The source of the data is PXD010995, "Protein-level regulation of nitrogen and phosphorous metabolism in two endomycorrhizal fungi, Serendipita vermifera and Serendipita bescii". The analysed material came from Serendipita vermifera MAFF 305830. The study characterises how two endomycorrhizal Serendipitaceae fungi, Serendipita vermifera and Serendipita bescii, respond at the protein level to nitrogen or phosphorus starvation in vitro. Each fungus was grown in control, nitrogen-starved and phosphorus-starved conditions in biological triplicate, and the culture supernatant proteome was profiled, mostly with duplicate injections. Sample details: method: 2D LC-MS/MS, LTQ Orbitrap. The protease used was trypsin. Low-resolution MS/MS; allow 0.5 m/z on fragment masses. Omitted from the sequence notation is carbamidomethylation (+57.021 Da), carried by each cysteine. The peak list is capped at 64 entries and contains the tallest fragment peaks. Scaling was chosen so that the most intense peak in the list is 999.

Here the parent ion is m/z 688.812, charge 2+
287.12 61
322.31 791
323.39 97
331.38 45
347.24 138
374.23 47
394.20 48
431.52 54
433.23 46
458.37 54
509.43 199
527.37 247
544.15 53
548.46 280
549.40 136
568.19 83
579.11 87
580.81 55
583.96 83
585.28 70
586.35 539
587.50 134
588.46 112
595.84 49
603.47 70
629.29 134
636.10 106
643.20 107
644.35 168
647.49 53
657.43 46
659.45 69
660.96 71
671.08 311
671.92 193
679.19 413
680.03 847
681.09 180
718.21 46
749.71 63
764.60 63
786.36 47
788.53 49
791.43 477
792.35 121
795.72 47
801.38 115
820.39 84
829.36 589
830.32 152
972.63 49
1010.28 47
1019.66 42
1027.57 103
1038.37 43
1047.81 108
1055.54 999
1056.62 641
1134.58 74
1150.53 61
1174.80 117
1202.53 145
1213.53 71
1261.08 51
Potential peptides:
  VSYVDNEPEFR with a sodium ion in place of a proton (+21.982 Da) (unlocalised) - 90%
Protein: Transaldolase (M408DRAFT_67204, A0A0C2XL39)
Observed mass: 1375.609 Da
Fragment ions:
322.31 y2 or a3
433.23 y3-H2O
548.46 y4
549.40 y4 M+1
586.35 b5
587.50 b5 M+1
595.84 y9^2
659.45 y5-H2O
680.03 precursor-H2O^2
791.43 y6
792.35 y6 M+1
801.38 a7
829.36 b7
830.32 b7 M+1
1027.57 y8
1055.54 b9
1056.62 b9 M+1
1202.53 b10